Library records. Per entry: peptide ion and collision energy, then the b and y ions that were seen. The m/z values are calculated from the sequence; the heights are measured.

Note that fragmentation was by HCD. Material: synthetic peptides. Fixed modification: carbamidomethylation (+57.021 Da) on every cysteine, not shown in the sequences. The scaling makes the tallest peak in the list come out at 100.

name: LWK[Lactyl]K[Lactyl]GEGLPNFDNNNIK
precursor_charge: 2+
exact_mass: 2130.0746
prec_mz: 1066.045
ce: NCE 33
Ion m/z  Relative (%)  Annotation
147.113  40  y1
260.197  4  y2
300.171  16  b2
374.240  6  y3
488.283  7  y4
500.287  49  b3
602.326  17  y5
717.353  12  y6
864.421  9  y7
943.488  5  b7
1075.517  100  y9
1188.601  6  y10
1245.622  23  y11
1374.665  7  y12
1431.686  30  y13
1529.763  5  b12
1631.802  12  y14

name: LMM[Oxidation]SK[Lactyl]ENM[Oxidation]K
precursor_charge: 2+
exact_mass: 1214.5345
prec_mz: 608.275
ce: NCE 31
Ion m/z  Relative (%)  Annotation
147.113  68  y1
245.132  75  b2
269.121  6  y4^2+
294.148  31  y2
369.179  4  y5^2+
392.167  27  b3
408.191  42  y3
479.199  6  b4
486.212  32  y7^2+
535.222  2  b8^2+
537.234  28  y4
551.732  32  y8^2+
679.315  10  b5
737.350  33  y5
824.382  90  y6
971.417  100  y7
1102.458  16  y8

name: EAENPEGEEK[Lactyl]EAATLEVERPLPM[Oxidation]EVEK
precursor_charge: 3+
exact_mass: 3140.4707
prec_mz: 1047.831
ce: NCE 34
Ion m/z  Relative (%)  Annotation
147.113  30  y1
201.087  66  b2
276.155  26  y2
330.130  64  b3
375.224  22  y3
444.173  29  b4
504.266  10  y4
541.225  8  b5
557.800  9  y9^2+
671.855  9  y11^2+
727.289  8  b7
736.377  16  y12^2+
748.355  56  y6
843.443  16  y14^2+
856.332  6  b8
878.961  35  y15^2+
914.480  61  y16^2+
958.491  32  y8
979.001  52  y17^2+
985.375  5  b9
1014.450  8  b18^2+
1079.059  42  y18^2+
1114.593  14  y9
1143.580  35  y19^2+
1208.102  25  y20^2+
1236.612  100  y21^2+
1243.635  21  y10
1301.134  23  y22^2+
1342.703  27  y11
1349.660  76  y23^2+
1406.682  7  y24^2+
1471.746  36  y12
1584.830  15  y13
1685.878  17  y14
1756.915  16  y15
1827.952  15  y16
1956.995  9  y17

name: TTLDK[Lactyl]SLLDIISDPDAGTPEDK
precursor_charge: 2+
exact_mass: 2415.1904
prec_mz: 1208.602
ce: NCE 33
Ion m/z  Relative (%)  Annotation
147.113  6  y1
203.103  7  b2
262.140  17  y2
391.182  4  y3
431.214  11  b4
488.235  93  y4
589.283  7  y5
631.330  9  b5
646.304  18  y6
717.341  25  y7
718.362  10  b6
831.446  6  b7
929.421  100  y9
944.530  5  b8
1044.448  13  y10
1059.557  10  b9
1107.555  3  y20^2+
1131.480  35  y11
1172.641  4  b10
1244.564  29  y12
1357.648  12  y13
1472.675  21  y14
1585.759  14  y15

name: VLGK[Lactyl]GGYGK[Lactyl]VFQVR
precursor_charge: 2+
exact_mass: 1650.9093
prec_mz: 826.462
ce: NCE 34
Ion m/z  Relative (%)  Annotation
175.119  28  y1
213.160  71  b2
270.181  4  b3
274.187  5  y2
402.246  9  y3
470.297  3  b4
549.314  16  y4
648.383  14  y5
691.875  3  y11^2+
720.386  5  y12^2+
848.499  8  y6
905.520  35  y7
1068.584  15  y8
1125.605  29  y9
1182.627  100  y10
1382.743  6  y11
1439.764  32  y12

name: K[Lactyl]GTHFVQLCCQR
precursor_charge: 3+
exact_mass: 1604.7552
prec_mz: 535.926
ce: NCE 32
Ion m/z  Relative (%)  Annotation
175.119  100  y1
248.629  8  b4^2+
258.145  20  b2
303.178  10  y2
322.164  39  b5^2+
359.193  4  b3
371.698  31  b6^2+
435.727  24  b7^2+
482.229  3  y7^2+
492.269  22  b8^2+
496.251  34  b4
555.763  2  y8^2+
624.292  5  y9^2+
643.320  44  b5
736.323  9  y5
742.388  76  b6
864.381  8  y6
870.447  28  b7
983.531  2  b8

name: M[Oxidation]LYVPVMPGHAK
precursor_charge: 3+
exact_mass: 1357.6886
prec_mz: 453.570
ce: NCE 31
Ion m/z  Relative (%)  Annotation
147.113  16  y1
178.108  1  y3^2+
218.150  10  y2
255.145  38  y5^2+
261.127  22  b2
320.665  2  y6^2+
355.209  16  y3
412.230  7  y4
418.726  12  y8^2+
424.190  53  b3
509.283  100  y5
523.258  51  b4
620.311  19  b5
640.324  34  y6
719.380  11  b6
836.445  2  y8
850.420  1  b7

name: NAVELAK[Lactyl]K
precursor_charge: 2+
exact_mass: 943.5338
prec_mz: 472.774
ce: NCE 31
Ion m/z  Relative (%)  Annotation
147.113  59  y1
186.087  75  b2
285.156  51  b3
347.229  44  y2
380.234  8  y6^2+
414.198  9  b4
418.266  52  y3
531.350  49  y4
598.320  3  b6
660.393  100  y5
759.461  70  y6
830.498  7  y7

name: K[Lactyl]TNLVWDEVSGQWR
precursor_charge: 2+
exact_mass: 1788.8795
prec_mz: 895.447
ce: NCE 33
Ion m/z  Relative (%)  Annotation
175.119  9  y1
302.171  22  b2
361.198  6  y2
416.214  39  b3
489.257  1  y3
529.298  32  b4
546.278  7  y4
628.366  6  b5
633.310  16  y5
715.352  1  b12^2+
732.379  11  y6
814.446  1  b6
861.421  24  y7
929.473  1  b7
976.448  30  y8
1058.515  1  b8
1162.528  100  y9
1261.596  40  y10
1374.680  9  y11
1488.723  14  y12
1589.771  4  y13

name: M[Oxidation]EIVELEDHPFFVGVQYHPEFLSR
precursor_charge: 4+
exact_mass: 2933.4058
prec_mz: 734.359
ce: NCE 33
Ion m/z  Relative (%)  Annotation
175.119  20  y1
262.151  2  y2
277.085  39  b2
326.177  19  y5^2+
374.703  6  y6^2+
375.235  3  y3
390.169  34  b3
443.233  9  y7^2+
489.238  3  b4
522.303  10  y4
524.764  4  y8^2+
608.314  5  y15^3+
638.328  2  y10^2+
651.346  4  y5
654.000  2  y16^3+
666.838  8  y11^2+
716.373  8  y12^2+
729.679  3  b18^3+
731.364  3  b6
735.357  17  y18^3+
748.399  100  y6
773.052  7  y19^3+
789.907  13  y13^2+
816.066  11  y20^3+
849.089  16  y21^3+
863.441  6  y14^2+
885.458  50  y7
886.783  5  y22^3+
911.967  29  y15^2+
929.797  2  y23^3+
980.497  5  y16^2+
1038.010  4  y17^2+
1048.521  17  y8
1102.532  3  y18^2+
1159.074  2  y19^2+
1176.580  12  y9
1223.595  3  y20^2+
1275.648  4  y10
1332.670  11  y11
1431.738  4  y12
1578.806  3  y13
1822.927  3  y15

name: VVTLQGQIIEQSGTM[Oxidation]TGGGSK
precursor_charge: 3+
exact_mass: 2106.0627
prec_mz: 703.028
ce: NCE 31
Ion m/z  Relative (%)  Annotation
147.113  100  y1
199.144  92  b2
234.145  27  y2
291.166  12  y3
300.192  52  b3
348.188  19  y4
377.674  2  y8^2+
405.209  23  y5
406.184  33  y9^2+
413.276  29  b4
449.700  10  y10^2+
506.257  32  y6
541.334  23  b5
598.356  7  b6
634.793  7  y13^2+
653.292  39  y7
726.414  43  b7
754.340  37  y8
811.361  57  y9
839.499  49  b8
847.904  6  y17^2+
898.393  79  y10
904.446  14  y18^2+
952.583  8  b9
1004.504  6  y20^2+
1026.452  46  y11
1155.495  32  y12
1268.579  9  y13
1509.721  2  y15

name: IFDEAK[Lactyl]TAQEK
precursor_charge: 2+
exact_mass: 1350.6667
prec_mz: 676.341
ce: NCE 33
Ion m/z  Relative (%)  Annotation
147.113  16  y1
261.160  24  b2
276.155  7  y2
376.187  14  b3
404.214  12  y3
475.251  21  y4
505.229  4  b4
546.264  3  y9^2+
576.299  45  y5
776.415  37  y6
847.452  44  y7
976.495  21  y8
1091.521  100  y9
1238.590  28  y10

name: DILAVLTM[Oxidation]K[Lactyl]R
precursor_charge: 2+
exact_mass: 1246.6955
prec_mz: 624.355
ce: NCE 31
Ion m/z  Relative (%)  Annotation
175.119  21  y1
229.118  100  b2
342.202  35  b3
368.705  4  y5^2+
375.235  8  y2
413.239  31  b4
510.300  3  y8^2+
512.308  5  b5
522.270  11  y3
623.318  21  y4
726.440  6  b7
736.402  25  y5
835.471  32  y6
906.508  16  y7